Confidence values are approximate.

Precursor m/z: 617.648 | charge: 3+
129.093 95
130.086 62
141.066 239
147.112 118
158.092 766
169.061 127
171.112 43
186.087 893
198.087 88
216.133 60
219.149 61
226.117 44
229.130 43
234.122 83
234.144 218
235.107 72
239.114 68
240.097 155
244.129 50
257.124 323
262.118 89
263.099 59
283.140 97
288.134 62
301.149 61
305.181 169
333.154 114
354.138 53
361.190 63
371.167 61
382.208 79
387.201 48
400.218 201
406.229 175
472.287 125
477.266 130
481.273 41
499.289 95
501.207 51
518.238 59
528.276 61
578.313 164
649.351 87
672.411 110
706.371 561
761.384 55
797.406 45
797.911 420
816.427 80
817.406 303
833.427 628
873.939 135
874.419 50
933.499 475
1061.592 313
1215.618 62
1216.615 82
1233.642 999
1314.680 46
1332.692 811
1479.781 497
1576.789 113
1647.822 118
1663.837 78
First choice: NAAN[Deamidated]FVGDKVQGATATASK
Match confidence: 0.10
Also possible: NAANFVGDKVQGATATASK at M+1 (0.10)
Observed mass: 1849.922 Da
Annotated peaks, assuming the first:
mz,ion
147.112,y1 +K
234.144,y2 +S
305.181,y3 +A
406.229,y4 +T
477.266,y5 +A
578.313,y6 +T
649.351,y7 +A
706.371,y8 +G
933.499,y10 +VQ
1061.592,y11 +K
1233.642,y13 +GD
1479.781,y15 +FV
797.911,y16++ +N[Deamidated]
833.427,y17++ +A
186.087,b2 +NA
257.124,b3 +A
130.086,y1-NH3
216.133,y2-H2O
816.427,y9-H2O
817.406,y9-NH3
1216.615,y13-NH3
1576.789,y16-H2O
1647.822,y17-H2O
169.061,b2-NH3
239.114,b3-H2O
240.097,b3-NH3
354.138,b4-H2O
501.207,b5-H2O
158.092,a2
229.130,a3
244.129,internal DK
301.149,internal GDK
400.218,internal VGDK

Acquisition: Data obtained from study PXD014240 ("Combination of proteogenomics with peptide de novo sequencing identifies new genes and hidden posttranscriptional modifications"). The sample under study is from Sordaria macrospora. Recorded for this sample: strain: R19027 (wild type); genotype: wild type; genome: PRJNA391581; material: mycelium; time: 7 days; medium: BMM liquid medium; method: trypsin digestion, pH 8. Proteins were cut into peptides with trypsin.